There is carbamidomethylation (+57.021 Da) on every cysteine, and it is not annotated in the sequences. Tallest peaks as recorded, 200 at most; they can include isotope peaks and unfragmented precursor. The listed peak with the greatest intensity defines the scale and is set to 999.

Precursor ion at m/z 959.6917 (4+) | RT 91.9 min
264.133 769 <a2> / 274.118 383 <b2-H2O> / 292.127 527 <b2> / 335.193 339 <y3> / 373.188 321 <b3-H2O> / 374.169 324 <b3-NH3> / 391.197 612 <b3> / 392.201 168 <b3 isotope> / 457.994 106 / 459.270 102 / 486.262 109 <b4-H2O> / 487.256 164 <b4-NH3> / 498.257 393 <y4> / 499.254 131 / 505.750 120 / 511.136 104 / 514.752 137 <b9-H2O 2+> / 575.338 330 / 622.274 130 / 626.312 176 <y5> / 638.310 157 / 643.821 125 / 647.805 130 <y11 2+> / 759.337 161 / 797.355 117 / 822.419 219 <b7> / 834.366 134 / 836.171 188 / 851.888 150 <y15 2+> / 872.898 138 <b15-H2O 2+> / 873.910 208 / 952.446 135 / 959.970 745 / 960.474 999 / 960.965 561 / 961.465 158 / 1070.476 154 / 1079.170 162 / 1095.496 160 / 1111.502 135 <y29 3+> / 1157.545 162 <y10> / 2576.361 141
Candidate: QYVIFGNHSLFGHFDWANTGYSHDGVM(ox)LQYSTK
ID confidence: fairly high
Mods: oxidation on M27
Calculated mass: 3834.7525 Da
Explained intensity: 50%
Backbone bonds with an ion: 10 of 32
Source protein: Alginate export domain-containing protein (NITMOv2_4425, A0A0K2GIM6)
Residues: 220-252
Neutral mass: 3834.738 Da
Stretches of unproven order: Q1-Y2, F5-N7, H8-N18, T19-S22, D24-L28, S31-K33

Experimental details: The specimen is from Nitrospira moscoviensis. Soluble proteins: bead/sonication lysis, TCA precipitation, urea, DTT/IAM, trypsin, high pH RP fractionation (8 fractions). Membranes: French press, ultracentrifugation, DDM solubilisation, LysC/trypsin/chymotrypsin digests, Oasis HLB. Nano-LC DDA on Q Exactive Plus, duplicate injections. Sample conditions: run type: fraction series; strain: M-1; genome: NZ_CP011801.1; material: cells; medium: NOB mineral salts medium with nitrite; setting: membrane bioreactor, steady state; extract: soluble protein fraction, high pH reversed-phase fractionated; fraction: high pH fraction 8. The enzyme used for digestion was trypsin.